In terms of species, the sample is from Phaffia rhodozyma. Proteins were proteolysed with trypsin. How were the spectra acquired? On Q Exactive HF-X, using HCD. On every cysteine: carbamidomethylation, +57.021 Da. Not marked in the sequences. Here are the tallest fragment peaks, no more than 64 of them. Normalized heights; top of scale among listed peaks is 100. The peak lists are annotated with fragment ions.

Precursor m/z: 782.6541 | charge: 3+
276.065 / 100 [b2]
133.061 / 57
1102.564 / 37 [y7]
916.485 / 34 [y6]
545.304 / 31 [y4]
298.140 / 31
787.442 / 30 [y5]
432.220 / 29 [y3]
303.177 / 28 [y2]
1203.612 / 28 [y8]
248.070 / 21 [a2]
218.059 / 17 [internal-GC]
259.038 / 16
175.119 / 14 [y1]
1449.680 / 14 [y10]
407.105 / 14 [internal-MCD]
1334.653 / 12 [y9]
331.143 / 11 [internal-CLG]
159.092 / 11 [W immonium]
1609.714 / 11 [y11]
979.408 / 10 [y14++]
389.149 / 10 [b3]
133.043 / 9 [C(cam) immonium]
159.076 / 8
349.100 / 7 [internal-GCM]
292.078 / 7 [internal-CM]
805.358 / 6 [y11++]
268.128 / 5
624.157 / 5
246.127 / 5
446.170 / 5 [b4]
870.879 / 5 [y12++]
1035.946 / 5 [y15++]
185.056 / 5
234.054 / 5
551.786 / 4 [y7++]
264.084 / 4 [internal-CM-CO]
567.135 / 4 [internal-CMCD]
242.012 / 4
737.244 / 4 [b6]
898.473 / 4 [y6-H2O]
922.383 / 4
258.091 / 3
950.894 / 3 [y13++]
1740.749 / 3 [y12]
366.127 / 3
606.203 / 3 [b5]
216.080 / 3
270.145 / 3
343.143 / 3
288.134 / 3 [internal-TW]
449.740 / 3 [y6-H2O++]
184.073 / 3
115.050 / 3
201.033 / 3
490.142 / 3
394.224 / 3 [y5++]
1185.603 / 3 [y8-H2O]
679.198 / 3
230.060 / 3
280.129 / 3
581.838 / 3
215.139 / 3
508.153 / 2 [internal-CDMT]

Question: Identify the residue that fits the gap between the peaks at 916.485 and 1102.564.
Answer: The interval measures 186.079 and matches tryptophan (W), residue mass 186.079.

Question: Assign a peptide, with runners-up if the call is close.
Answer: DCLGCMCDMTWEK[GG]LEQR 99%

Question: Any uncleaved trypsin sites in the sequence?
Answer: No missed sites.

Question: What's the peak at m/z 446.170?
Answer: What appears at m/z 446.170 is b4, namely the first 4 residues (DCLG), charge 1+.

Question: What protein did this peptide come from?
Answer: Uncharacterized protein (A0A0F7SML0), residues 456 to 472.